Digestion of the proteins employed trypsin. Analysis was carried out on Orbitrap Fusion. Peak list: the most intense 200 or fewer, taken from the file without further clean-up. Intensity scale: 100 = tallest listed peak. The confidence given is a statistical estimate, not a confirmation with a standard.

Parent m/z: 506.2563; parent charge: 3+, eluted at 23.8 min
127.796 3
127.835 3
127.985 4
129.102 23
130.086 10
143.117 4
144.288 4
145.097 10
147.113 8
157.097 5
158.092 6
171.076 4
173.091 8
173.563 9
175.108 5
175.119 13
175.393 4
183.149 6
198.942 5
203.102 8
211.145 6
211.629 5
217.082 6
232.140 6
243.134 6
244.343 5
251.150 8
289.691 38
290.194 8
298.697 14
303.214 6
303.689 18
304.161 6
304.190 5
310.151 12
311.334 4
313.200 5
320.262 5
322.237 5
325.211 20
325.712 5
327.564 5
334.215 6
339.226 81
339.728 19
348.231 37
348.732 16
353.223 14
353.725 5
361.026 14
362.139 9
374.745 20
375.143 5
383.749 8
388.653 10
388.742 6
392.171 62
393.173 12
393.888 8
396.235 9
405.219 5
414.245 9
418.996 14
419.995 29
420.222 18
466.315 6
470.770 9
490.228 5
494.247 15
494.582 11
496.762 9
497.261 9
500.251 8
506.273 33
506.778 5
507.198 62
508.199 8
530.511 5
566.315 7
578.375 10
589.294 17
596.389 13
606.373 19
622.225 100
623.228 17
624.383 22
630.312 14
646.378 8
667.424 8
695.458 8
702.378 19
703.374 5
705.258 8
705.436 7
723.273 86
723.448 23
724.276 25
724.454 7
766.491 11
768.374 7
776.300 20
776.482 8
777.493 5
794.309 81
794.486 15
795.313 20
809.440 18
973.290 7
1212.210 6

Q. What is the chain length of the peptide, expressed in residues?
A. Residues: 13.

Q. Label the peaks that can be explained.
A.
  175.12 y1+ +R
  232.14 y2+ +G
  392.17 y3+ +C(+57.02)
  622.23 y5+ +DD
  723.27 y6+ +T
  362.14 y6++
  794.31 y7+ +A
  630.31 y11++
  414.25 b3+ +EKR
  624.38 b5+ +PL
  723.45 b6+ +V
  794.49 b7+ +A
  158.09 y1-NH3+
  375.14 y3-NH3+
  705.26 y6-H2O+
  776.30 y7-H2O+
  388.65 y7-H2O++
  396.24 b3-H2O+
  606.37 b5-H2O+
  303.69 b5-H2O++
  705.44 b6-H2O+
  353.22 b6-H2O++
  776.48 b7-H2O+
  388.74 b7-H2O++
  596.39 a5+
  695.46 a6+
  766.49 a7+
  500.25 prec-H2O+++
  145.10 int. AT-CO
  173.09 int. AT
  183.15 int. PL-CO
  211.15 int. PL
  217.08 int. TD
  466.32 int. RPLV
  304.19 b5-H2O++ iso1
  353.73 b6-H2O++ iso1
  393.17 y3+ iso1
  623.23 y5+ iso1
  724.28 y6+ iso1
  724.45 b6+ iso1
  795.31 y7+ iso1

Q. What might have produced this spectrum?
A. EKRPLVATDDC(+57.02)GR [0.99]

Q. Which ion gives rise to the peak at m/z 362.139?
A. You are looking at y6++ at m/z 362.139, which corresponds to the last 6 residues (TDDCGR), charge 2+.

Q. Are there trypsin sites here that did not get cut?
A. 1, C-terminal to K2.